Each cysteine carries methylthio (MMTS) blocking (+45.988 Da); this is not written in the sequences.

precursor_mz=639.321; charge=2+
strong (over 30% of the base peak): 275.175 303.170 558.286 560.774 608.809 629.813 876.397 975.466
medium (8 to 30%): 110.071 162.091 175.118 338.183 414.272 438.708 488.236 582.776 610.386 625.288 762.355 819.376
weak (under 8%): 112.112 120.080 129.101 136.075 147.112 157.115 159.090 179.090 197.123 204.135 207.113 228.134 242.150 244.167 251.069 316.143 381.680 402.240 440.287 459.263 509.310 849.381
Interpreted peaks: no assignments
Call: no peptide assigned

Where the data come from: This sample is of Heligmosomoides polygyrus bakeri origin. Protease for the digest: trypsin. Spectrometer: LTQ Orbitrap Elite.